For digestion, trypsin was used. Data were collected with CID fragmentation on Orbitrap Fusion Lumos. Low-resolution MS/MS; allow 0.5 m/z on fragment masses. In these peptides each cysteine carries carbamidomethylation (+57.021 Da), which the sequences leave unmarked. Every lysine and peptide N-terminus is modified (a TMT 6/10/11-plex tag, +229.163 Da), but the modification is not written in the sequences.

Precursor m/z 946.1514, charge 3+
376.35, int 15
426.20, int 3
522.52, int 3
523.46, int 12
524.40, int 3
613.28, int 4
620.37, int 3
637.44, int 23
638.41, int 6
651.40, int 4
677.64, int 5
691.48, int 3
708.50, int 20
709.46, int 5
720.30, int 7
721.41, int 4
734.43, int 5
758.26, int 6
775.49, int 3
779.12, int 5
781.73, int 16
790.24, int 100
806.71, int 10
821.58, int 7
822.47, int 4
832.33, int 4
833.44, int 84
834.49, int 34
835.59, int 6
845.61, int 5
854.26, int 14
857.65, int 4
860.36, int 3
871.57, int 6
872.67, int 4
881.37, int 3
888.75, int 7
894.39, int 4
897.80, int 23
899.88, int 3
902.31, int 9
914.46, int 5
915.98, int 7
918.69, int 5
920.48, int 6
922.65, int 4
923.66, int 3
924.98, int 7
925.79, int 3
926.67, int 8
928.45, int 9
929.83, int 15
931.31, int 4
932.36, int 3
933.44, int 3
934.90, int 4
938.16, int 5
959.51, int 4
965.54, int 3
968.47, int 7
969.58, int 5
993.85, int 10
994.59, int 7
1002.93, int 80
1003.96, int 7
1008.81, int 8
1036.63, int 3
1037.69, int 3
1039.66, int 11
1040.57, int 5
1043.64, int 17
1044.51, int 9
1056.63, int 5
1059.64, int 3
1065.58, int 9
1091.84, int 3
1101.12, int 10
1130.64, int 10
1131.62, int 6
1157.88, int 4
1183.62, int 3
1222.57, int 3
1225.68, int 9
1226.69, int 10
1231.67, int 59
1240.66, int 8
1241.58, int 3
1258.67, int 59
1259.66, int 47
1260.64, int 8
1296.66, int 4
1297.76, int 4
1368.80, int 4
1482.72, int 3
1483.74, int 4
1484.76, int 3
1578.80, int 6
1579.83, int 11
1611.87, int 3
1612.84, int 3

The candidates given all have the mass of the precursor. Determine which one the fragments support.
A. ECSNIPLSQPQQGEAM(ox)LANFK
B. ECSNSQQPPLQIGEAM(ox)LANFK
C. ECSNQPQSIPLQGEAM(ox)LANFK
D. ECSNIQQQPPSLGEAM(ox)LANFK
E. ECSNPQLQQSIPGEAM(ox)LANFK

ECSNIPLSQPQQGEAM(ox)LANFK, labeled A.

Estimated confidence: 99%
Fragment matches:
y1 +K	376.35
y2 +F	523.46
y3 +N	637.44
y4 +A	708.50
y5 +L	821.58
y7 +AM(ox)	1039.66
y9 +GE	1225.68
y12 +PQQ	1578.80
y12^2	790.24
y13^2 +Q	854.26
y14^2 +S	897.80
y16^2 +PL	1002.93
b4	720.30
b5 +I	833.44
b7 +PL	1043.64
b8 +S	1130.64
b9 +Q	1258.67
b11 +PQ	1483.74
b12 +Q	1611.87
b12^2	806.71
b16^2	1008.81
y4-NH3	691.48
b9-H2O	1240.66
y2 13C	524.40
y3 13C	638.41
y4 13C	709.46
b4 13C	721.41
y5 13C	822.47
b5 13C	834.49
y7 13C	1040.57
b7 13C	1044.51
b8 13C	1131.62
b9-H2O 13C	1241.58
b9 13C	1259.66
b11 13C	1484.76
b12 13C	1612.84